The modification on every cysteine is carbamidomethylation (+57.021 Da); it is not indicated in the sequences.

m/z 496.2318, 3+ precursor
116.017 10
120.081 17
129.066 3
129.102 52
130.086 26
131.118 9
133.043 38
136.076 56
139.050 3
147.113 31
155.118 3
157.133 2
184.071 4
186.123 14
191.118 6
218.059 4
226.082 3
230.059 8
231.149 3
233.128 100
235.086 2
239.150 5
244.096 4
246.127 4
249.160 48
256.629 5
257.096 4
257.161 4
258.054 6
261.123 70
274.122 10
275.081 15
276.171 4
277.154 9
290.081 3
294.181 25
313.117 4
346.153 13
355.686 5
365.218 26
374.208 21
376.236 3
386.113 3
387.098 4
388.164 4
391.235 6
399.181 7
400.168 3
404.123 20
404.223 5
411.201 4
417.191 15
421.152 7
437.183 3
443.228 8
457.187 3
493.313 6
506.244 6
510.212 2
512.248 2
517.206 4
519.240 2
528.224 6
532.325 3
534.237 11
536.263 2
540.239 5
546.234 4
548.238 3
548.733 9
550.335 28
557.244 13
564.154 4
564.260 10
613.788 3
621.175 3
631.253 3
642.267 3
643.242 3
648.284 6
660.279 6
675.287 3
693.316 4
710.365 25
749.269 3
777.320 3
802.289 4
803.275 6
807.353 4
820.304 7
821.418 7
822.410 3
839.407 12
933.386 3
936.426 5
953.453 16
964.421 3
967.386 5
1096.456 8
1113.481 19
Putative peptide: PYICNECGKAFK
Confidence: near certain, 99%
Elemental formula: C65H99N17O19S2 | Calculated monoisotopic mass: 1485.6745 Da | Precursor mass error: -0.6 ppm | Explained intensity: 74% | Backbone bonds with an ion: 10 of 11 | Observed mass: 1485.674 Da
Assignments:
120.081  immonium F
129.102  y1-18
130.086  y1-17
133.043  immonium C(cam)
136.076  immonium Y
147.113  y1
186.123  GK internal
218.059  CG internal
233.128  a2
246.127  IC-28 internal
257.161  GKA internal
261.123  b2
274.122  IC internal
275.081  CN internal
276.171  y2-18
277.154  y2-17
290.081  EC internal
294.181  y2
346.153  CGK internal
355.686  y6^2
365.218  y3
374.208  b3
386.113  CNE-18 internal
388.164  ICN internal
404.123  CNE internal
411.201  y7-18^2
417.191  CGKA internal
437.183  YIC internal
493.313  y4
506.244  a4
517.206  ICNE internal
534.237  b4
548.238  y9-18^2
548.733  y9-17^2
550.335  y5
557.244  y9^2
564.154  CNEC internal
613.788  y10^2
631.253  b5-17
648.284  b5
710.365  y6
777.320  b6
839.407  y7
936.426  y8-17
953.453  y8
1096.456  y9-17
1113.481  y9

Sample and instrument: Recorded for this sample: run type: standard. MS2 fragmentation method: HCD. Material: synthetic peptides.